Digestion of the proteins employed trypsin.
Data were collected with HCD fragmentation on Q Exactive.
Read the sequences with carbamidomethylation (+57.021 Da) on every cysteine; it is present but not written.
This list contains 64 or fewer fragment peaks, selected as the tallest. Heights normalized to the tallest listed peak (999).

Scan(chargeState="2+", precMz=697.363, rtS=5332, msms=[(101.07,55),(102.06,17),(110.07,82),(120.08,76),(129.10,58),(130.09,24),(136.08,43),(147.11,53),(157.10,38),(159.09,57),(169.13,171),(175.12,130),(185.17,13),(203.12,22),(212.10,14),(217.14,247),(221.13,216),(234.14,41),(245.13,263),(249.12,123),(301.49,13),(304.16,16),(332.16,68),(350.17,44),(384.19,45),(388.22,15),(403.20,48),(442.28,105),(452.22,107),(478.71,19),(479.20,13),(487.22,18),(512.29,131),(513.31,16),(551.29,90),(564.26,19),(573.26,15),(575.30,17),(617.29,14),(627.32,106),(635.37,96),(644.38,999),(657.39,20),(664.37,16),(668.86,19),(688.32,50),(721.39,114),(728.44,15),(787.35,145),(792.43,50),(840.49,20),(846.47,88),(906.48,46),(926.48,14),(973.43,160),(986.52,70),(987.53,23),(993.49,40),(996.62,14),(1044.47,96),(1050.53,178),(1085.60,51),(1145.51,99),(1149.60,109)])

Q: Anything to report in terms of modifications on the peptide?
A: Yes. Modification list: oxidation on M12.

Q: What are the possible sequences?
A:
- LMVGSNAGIVGM[Oxidation]TK (prob. 0.99)

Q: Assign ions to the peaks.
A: y1 at 147.11 | y4 at 452.22 | y5 at 551.29 | y6 at 664.37 | y7 at 721.39 | y8 at 792.43 | y9 at 906.48 | y10 at 993.49 | y11 at 1050.53 | y12 at 1149.60 | y12++ at 575.30 | b2 at 245.13 | y1-H2O at 129.10 | y1-NH3 at 130.09 | y4-CH4SO at 388.22 | y7-CH4SO at 657.39 | y12-CH4SO at 1085.60 | a2 at 217.14

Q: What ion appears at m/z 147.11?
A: Peak at m/z 147.11, assigned y1: the last residue (K), charge 1+.

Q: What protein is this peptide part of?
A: GTP-binding protein 1 (GTPBP1, O00178, Homo sapiens), residues 277 to 290 (other genes whose proteins hold it: 6).

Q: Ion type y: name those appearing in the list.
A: y1, y4, y5, y6, y7, y8, y9, y10, y11 and y12.

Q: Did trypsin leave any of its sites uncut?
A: No missed cleavages.